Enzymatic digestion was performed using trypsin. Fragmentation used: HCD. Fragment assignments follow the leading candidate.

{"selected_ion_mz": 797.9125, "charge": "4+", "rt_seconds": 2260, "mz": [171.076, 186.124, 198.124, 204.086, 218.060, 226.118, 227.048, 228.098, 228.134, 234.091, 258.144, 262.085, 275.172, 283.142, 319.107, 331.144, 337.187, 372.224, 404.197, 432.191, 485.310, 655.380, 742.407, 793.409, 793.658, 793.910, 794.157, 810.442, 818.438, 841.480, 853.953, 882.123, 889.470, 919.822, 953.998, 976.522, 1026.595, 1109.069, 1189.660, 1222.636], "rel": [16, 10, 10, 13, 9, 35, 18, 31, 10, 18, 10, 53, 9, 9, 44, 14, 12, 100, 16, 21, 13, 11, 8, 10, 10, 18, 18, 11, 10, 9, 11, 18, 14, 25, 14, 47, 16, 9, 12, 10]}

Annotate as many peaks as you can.
372.224,y3
262.085,b2
976.522,y26 3+
319.107,b3
226.118,internal PQ
919.822,y24 3+
432.191,b4
794.157,precursor-NH3 4+ M+2
793.910,precursor-NH3 4+ M+1
234.091,a2
882.123,y23 3+
1026.595,y9
404.197,a4
331.144,internal C(+57.02)GL
889.470,y16 2+
485.310,y4
1189.660,y10
810.442,y14 2+
853.953,y15 2+
258.144,y2-NH3
228.134,internal IN
186.124,internal GK
793.658,precursor-NH3 4+
793.409,precursor-H2O 4+
198.124,internal PQ-CO
841.480,y7
218.060,internal C(+57.02)G
275.172,y2
742.407,y6

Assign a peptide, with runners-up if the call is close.
1. TC(+57.02)GLINSVKFYQASTSELYGKVQEIPQK [99%]

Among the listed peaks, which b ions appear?
b2, b3 and b4.